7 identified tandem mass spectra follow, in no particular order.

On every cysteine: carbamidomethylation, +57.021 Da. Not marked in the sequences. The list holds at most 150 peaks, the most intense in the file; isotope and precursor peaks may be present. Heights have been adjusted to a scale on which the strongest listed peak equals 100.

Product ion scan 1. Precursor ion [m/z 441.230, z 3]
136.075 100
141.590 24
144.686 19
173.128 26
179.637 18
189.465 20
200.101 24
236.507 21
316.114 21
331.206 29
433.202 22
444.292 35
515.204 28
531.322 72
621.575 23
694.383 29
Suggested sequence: EDAAQIYSLVGR (99%)
Backbone bonds with an ion: 6 of 11; Measured neutral mass: 1320.668 Da; Order taken from the database: E1-A3, A4-Q5, V10-R12
Fragment assignments: 136.08 imm. Y; 200.10 int. AQ; 316.11 b(3); 331.21 y(3); 444.29 y(4); 515.20 b(5); 531.32 y(5); 694.38 y(6)

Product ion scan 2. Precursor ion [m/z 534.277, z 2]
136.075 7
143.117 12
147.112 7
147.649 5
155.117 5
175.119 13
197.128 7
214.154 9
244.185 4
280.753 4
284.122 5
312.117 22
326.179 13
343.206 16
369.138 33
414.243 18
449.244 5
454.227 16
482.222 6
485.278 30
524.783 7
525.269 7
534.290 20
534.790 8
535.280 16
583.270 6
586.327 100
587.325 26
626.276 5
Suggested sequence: [Gln->pyro-Glu]-QEAGITAAPAR (99%)
Backbone bonds with an ion: 7 of 10; Measured neutral mass: 1066.539 Da; Order taken from the database: Q1-A3, P9-A10
Fragment assignments: 175.12 y(1); 284.12 a(3); 312.12 b(3); 326.18 y(3)-NH3; 343.21 y(3); 369.14 b(4); 414.24 y(4); 454.23 a(5); 482.22 b(5); 485.28 y(5); 525.27 precursor-H2O++; 583.27 b(6); 586.33 y(6); 587.33 y(6) M+1

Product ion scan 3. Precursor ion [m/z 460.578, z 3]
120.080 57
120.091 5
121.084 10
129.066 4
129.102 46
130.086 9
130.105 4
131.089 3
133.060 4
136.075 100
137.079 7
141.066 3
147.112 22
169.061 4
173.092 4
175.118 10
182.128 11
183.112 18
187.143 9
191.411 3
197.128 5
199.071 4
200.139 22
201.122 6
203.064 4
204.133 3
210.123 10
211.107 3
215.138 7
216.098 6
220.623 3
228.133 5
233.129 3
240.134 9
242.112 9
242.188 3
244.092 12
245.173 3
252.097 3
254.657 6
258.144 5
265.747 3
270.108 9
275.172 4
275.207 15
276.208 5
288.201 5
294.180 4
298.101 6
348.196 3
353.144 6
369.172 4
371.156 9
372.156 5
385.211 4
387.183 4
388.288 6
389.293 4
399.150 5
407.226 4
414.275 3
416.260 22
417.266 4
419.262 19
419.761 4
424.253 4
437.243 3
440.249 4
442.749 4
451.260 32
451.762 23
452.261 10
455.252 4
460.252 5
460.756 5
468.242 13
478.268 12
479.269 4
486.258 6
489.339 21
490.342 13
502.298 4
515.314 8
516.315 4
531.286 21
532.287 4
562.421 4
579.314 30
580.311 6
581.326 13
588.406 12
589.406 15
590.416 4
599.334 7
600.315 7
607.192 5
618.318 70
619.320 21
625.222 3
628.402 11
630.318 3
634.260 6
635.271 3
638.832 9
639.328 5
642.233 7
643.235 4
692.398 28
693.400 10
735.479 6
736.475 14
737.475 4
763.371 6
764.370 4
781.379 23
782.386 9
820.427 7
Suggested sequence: EKEVLYSDQLR (99%)
Backbone bonds with an ion: 9 of 10; Measured neutral mass: 1378.712 Da; Order taken from the database: E1-K2
Fragment assignments: 136.08 imm. Y; 137.08 imm. Y M+1; 175.12 y(1); 240.13 b(2)-H2O; 258.14 b(2); 288.20 y(2); 369.17 b(3)-H2O; 387.18 b(3); 416.26 y(3); 417.27 y(3) M+1; 468.24 b(4)-H2O; 486.26 b(4); 531.29 y(4); 532.29 y(4) M+1; 581.33 b(5)-H2O; 599.33 b(5); 618.32 y(5); 619.32 y(5) M+1; 763.37 y(6)-H2O; 764.37 y(6)-H2O M+1; 781.38 y(6); 782.39 y(6) M+1

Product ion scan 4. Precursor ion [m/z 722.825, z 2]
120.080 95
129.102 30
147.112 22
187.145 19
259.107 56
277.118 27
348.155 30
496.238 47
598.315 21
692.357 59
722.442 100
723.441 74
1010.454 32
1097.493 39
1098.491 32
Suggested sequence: [Acetyl]-SFASGCTPVSFDK (99%)
Backbone bonds with an ion: 6 of 12; Measured neutral mass: 1443.635 Da; Order taken from the database: S1-F2, G5-T7, P8-V9, S10-D12
Fragment assignments: 120.08 imm. F; 129.10 y(1)-H2O; 147.11 y(1); 259.11 b(2)-H2O; 277.12 b(2); 348.16 b(3); 496.24 y(4); 692.36 y(6); 1010.45 y(9); 1097.49 y(10); 1098.49 y(10) M+1

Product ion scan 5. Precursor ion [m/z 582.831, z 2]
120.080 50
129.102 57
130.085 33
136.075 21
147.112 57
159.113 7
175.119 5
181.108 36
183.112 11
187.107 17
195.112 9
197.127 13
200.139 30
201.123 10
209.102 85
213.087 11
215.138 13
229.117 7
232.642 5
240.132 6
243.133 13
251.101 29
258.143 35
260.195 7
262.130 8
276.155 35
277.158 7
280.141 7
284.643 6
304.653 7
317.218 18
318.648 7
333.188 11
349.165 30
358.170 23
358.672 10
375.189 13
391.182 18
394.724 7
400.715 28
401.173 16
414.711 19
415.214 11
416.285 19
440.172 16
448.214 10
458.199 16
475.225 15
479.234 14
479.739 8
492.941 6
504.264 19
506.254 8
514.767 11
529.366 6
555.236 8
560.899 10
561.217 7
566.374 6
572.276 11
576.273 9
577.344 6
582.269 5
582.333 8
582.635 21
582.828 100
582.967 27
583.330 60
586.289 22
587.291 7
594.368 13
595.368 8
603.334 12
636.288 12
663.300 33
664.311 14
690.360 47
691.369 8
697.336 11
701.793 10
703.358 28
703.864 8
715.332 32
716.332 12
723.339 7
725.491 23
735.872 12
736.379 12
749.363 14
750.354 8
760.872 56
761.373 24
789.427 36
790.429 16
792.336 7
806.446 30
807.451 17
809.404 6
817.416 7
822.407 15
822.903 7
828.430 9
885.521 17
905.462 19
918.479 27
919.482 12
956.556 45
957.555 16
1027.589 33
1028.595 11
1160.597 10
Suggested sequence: HAACPVLVGIK (99%)
Backbone bonds with an ion: 9 of 10; Measured neutral mass: 1163.647 Da; Order taken from the database: P5-V6
Fragment assignments: 129.10 y(1)-H2O; 130.09 y(1)-NH3; 147.11 y(1); 181.11 a(2); 209.10 b(2); 260.20 y(2); 262.13 b(3)-H2O; 280.14 b(3); 317.22 y(3); 318.65 b(6)++; 375.19 b(7)++; 416.29 y(4); 440.17 b(4); 529.37 y(5); 582.83 precursor++; 583.33 precursor++ M+1; 636.29 b(6); 725.49 y(7); 749.36 b(7); 885.52 y(8); 905.46 b(9); 956.56 y(9); 957.56 y(9) M+1; 1027.59 y(10); 1028.60 y(10) M+1

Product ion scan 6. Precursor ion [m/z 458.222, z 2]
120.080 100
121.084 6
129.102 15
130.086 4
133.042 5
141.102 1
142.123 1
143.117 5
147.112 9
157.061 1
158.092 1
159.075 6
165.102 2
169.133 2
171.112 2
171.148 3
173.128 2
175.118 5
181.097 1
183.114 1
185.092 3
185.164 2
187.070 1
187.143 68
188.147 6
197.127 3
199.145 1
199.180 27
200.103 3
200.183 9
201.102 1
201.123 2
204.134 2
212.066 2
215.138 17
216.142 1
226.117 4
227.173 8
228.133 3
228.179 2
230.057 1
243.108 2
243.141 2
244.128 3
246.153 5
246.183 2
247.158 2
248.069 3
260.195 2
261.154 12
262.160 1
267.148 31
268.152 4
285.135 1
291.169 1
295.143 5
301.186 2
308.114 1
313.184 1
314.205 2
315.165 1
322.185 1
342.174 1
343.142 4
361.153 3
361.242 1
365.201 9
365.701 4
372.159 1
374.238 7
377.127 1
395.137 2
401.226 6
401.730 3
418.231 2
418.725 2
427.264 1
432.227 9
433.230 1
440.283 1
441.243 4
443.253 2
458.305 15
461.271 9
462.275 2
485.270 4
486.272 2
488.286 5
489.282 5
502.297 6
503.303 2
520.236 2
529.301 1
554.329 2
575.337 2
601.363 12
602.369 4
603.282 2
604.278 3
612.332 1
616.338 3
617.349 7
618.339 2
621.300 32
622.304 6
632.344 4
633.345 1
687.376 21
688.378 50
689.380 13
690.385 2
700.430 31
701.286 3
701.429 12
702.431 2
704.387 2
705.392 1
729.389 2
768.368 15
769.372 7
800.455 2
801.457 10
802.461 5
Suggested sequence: FFCSINK (99%)
Backbone bonds with an ion: 6 of 6; Measured neutral mass: 914.429 Da; Order taken from the database: none
Fragment assignments: 120.08 imm. F; 121.08 imm. F M+1; 129.10 y(1)-H2O; 130.09 y(1)-NH3; 133.04 imm. C(cam); 147.11 y(1); 244.13 y(2)-NH3; 261.15 y(2); 262.16 y(2) M+1; 267.15 a(2); 268.15 a(2) M+1; 295.14 b(2); 315.17 int. SIN; 343.14 int. CSI-H2O; 361.15 int. CSI; 374.24 y(3); 377.13 int. FCS-H2O; 395.14 int. FCS; 461.27 y(4); 462.28 y(4) M+1; 604.28 y(5)-NH3; 621.30 y(5); 622.30 y(5) M+1; 768.37 y(6); 769.37 y(6) M+1

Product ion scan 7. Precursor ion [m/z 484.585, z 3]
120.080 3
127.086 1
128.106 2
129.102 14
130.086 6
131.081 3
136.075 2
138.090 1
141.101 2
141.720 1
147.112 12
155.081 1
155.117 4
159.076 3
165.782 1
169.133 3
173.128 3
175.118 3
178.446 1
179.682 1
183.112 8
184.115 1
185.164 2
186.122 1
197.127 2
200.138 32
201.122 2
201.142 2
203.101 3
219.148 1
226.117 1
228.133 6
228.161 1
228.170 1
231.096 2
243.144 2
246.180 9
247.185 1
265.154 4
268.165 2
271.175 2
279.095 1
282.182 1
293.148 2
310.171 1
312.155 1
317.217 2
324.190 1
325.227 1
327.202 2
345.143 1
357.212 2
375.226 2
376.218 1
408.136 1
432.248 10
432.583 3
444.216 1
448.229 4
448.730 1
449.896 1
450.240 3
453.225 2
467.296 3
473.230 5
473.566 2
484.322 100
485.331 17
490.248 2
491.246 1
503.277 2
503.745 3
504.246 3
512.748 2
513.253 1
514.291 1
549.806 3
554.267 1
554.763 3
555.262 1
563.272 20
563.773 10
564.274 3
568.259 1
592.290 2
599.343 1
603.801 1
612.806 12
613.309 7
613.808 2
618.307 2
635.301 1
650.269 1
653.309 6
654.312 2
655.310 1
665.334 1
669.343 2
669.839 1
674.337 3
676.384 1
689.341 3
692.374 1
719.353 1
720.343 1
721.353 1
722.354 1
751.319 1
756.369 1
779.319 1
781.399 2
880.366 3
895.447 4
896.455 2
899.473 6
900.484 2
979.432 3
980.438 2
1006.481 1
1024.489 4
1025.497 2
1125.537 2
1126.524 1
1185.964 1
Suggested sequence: NLVTENKYDEVK (99%)
Backbone bonds with an ion: 11 of 11; Measured neutral mass: 1450.733 Da; Order taken from the database: none
Fragment assignments: 129.10 y(1)-H2O; 130.09 y(1)-NH3; 136.08 imm. Y; 147.11 y(1); 173.13 int. VT-CO; 183.11 int. VT-H2O; 184.12 int. VT-H2O M+1; 200.14 a(2); 201.12 int. VT; 201.14 a(2) M+1; 203.10 int. TE-CO; 228.13 b(2); 228.17 y(2)-H2O; 231.10 int. TE; 243.14 int. NK; 246.18 y(2); 247.19 y(2) M+1; 279.10 int. YD; 310.17 b(3)-NH3; 327.20 b(3); 357.21 y(3)-H2O; 375.23 y(3); 408.14 int. YDE; 448.23 y(7)++; 448.73 y(7)++ M+1; 473.23 int. TENK; 490.25 y(4); 503.75 y(8)-H2O++; 504.25 y(8)-H2O++ M+1; 512.75 y(8)++; 513.25 y(8)++ M+1; 554.27 y(9)-H2O++; 554.76 y(9)-NH3++; 555.26 y(9)-NH3++ M+1; 563.27 y(9)++; 563.77 y(9)++ M+1; 564.27 y(9)++ M+2; 603.80 y(10)-H2O++; 612.81 y(10)++; 613.31 y(10)++ M+1; 613.81 y(10)++ M+2; 635.30 y(5)-H2O; 653.31 y(5); 654.31 y(5) M+1; 655.31 y(5) M+2; 669.34 y(11)++; 669.84 y(11)++ M+1; 781.40 y(6); 895.45 y(7); 896.46 y(7) M+1; 1006.48 y(8)-H2O; 1024.49 y(8); 1025.50 y(8) M+1; 1125.54 y(9)

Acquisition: Species: Caenorhabditis elegans. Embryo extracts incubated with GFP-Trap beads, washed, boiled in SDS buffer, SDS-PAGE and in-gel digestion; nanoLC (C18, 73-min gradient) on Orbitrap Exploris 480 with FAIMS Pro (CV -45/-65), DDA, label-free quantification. Digest: trypsin. Instrument: Orbitrap Exploris 480; fragmentation: HCD.